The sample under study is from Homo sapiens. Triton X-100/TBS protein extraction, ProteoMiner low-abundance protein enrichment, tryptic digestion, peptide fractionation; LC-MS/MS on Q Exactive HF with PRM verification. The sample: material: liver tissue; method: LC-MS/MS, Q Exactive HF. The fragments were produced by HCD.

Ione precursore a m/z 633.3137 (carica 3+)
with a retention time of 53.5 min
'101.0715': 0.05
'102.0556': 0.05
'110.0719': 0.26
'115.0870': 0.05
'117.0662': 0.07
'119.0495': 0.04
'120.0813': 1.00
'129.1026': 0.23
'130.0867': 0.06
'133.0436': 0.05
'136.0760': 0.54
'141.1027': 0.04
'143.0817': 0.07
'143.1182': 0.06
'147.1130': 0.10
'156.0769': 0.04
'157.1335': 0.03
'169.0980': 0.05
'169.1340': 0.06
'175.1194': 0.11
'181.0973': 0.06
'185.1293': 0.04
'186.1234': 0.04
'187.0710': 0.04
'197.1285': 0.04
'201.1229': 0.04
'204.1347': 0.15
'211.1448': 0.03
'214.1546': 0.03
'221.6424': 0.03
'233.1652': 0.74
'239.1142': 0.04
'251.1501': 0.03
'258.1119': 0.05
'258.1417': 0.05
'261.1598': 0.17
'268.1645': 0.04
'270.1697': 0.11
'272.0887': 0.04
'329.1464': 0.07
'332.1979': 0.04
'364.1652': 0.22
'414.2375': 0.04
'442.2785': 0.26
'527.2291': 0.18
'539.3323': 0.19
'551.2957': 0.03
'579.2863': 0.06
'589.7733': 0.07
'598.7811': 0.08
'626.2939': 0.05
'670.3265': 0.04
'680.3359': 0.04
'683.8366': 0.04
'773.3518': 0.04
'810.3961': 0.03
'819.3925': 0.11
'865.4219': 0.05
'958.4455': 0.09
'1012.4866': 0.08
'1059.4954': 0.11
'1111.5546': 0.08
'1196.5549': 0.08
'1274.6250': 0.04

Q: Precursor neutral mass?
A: 1896.919 Da [(m/z − 1.00728) × 3].

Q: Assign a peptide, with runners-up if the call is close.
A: FIAAEGIHTGQFVYC(+57.02)GK - 99%

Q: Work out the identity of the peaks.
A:
- imm. F, 120.08
- a2, 233.17
- imm. Y, 136.08
- imm. H, 110.07
- y1-H2O, 129.10
- y3, 364.17
- y4, 527.23
- b2, 261.16
- y2, 204.13
- y9, 1059.50
- y15 2+, 819.39
- y1, 147.11
- y8, 958.45
- y10 2+, 598.78
- y10, 1196.55
- int AA, 143.08
- y10-H2O 2+, 589.77
- int AAEG, 329.15
- y1-NH3, 130.09
- int AA-CO, 115.09
- imm. Q, 101.07
- imm. E, 102.06
- imm. C(cam), 133.04
- y5, 626.29
- y2-H2O, 186.12
- int EG, 187.07
- int IA, 185.13
- b3, 332.20
- y12 2+, 683.84
- int HT, 239.11
- int IH, 251.15
- int IA-CO, 157.13

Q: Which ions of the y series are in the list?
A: y1, y2, y3, y4, y5, y8, y9, y10, y12 and y15.